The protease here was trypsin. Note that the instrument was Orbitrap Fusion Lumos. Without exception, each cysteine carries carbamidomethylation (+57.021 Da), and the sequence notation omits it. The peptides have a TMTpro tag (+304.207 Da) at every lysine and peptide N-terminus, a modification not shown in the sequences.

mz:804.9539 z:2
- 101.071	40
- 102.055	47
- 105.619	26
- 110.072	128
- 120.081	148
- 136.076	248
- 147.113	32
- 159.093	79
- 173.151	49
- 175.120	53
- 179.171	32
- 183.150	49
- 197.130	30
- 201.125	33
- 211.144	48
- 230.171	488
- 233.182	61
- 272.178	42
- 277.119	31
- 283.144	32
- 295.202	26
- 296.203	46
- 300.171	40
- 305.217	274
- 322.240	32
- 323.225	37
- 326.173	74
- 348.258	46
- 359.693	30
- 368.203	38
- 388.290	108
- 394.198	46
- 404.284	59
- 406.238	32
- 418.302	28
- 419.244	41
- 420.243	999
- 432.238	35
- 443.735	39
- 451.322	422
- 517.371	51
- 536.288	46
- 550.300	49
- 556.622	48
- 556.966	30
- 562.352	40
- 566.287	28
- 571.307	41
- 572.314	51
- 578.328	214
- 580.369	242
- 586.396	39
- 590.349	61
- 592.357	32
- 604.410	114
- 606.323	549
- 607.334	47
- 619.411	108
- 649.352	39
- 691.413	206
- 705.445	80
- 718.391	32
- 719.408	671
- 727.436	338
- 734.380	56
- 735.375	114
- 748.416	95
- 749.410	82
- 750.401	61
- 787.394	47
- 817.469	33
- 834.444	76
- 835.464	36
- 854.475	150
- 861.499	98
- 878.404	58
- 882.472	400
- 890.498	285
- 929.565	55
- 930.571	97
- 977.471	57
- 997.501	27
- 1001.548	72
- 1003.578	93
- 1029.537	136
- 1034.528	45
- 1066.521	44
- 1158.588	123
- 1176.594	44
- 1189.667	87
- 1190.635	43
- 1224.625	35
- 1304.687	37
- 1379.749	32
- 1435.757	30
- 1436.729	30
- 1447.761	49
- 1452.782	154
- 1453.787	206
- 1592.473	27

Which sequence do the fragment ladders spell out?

Precursor (2+) at m/z 804.9539: neutral mass 1607.893 Da.

y-ion ladder, read starting at the C-terminus, from H2O plus a proton (19.018):
y1 451.322: +432.304 = K(+304.21)
y2 580.369: +129.047 = E
y3 727.436: +147.067 = F
y4 890.498: +163.062 = Y
y5 1003.578: +113.080 = L/I
y6 1189.667: +186.089 = W
Between the last y ion and the whole peptide (MH+): 419.23 = D with the terminal +304.21

Beginning at a proton (1.007), read the b ions from the N-terminus:
b1 420.243: +419.236 = D with the terminal +304.21
b2 606.323: +186.080 = W
b3 719.408: +113.085 = L/I
b4 882.472: +163.064 = Y
b5 1029.537: +147.065 = F
b6 1158.588: +129.051 = E
Last b -> MH+ - H2O (whole peptide): 432.30 = K(+304.21)

This spectrum was matched to DWLYFEK, which has a computed mass of 1607.884 Da. Telling L from I takes more than these masses.

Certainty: almost certain, 99%
Peaks accounted for: Imm-E (102.055); Imm-F (120.081); Imm-Y (136.076); Imm-W (159.093); WL-28 internal (272.178); FE internal (277.119); WL internal (300.171); intact tag (305.217); b_1 (420.243); y_1 (451.322); y_2-18 (562.352); a_2 (578.328); y_2 (580.369); b_2 (606.323); a_3 (691.413); b_3 (719.408); y_3 (727.436); a_4 (854.475); b_4 (882.472); y_4 (890.498); a_5 (1001.548); y_5 (1003.578); b_5 (1029.537); b_6 (1158.588); y_6 (1189.667)